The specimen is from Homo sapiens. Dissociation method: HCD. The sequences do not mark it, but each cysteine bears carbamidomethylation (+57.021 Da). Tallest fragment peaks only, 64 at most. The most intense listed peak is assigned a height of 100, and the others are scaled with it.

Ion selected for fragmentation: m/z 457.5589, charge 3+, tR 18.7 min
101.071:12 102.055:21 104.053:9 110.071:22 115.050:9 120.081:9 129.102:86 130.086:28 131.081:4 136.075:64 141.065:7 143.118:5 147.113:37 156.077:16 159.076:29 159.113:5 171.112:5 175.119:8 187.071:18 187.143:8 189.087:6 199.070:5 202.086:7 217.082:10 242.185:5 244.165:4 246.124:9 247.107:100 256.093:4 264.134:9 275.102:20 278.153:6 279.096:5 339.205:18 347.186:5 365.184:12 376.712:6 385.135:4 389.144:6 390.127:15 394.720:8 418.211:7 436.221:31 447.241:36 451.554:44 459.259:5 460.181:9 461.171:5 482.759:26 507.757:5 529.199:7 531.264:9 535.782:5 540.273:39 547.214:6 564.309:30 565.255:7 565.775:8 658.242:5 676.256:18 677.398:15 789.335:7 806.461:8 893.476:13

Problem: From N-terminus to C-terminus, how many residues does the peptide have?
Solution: It contains 12 residues.

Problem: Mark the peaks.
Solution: a1 = 101.071, Imm-E = 102.055, Imm-M = 104.053, y1-H2O = 129.102, y1-NH3 = 130.086, int. AS-CO = 131.081, Imm-Y = 136.075, int. AS-H2O = 141.065, y1 = 147.113, int. AS = 159.076, int. DA = 187.071, int. SE-CO = 189.087, int. SE-H2O = 199.070, int. SE = 217.082, int. LK = 242.185, a2 = 264.134, b2-NH3 = 275.102, y2 = 278.153, int. YD = 279.096, y6 2+ = 339.205, y3 = 365.184, b3-H2O = 389.144, b3-NH3 = 390.127, y7-H2O 2+ = 394.720, y4-H2O = 418.211, y4 = 436.221, y8 2+ = 447.241, prec-H2O 3+ = 451.554, b4-H2O = 460.181, b4-NH3 = 461.171, y9 2+ = 482.759, y10-H2O 2+ = 531.264, y10 2+ = 540.273, b5-H2O = 547.214, b6-H2O = 676.256, y6 = 677.398, b7-H2O = 789.335, y8 = 893.476

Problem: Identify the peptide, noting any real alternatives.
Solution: QYDASELKASMK
Conf.: 99%

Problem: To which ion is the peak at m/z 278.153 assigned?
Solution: Identity of m/z 278.153: y2 - the last 2 residues (MK), charge 1+.

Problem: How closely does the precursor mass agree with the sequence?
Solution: +0.1 ppm, based on a calculated m/z of 457.5589.

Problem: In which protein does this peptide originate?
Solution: Annexin A2 (ANXA2, P07355), residues 108 to 119 (shared; other genes: 1).

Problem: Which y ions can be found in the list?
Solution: y1, y2, y3, y4, y6, y8, y9 and y10.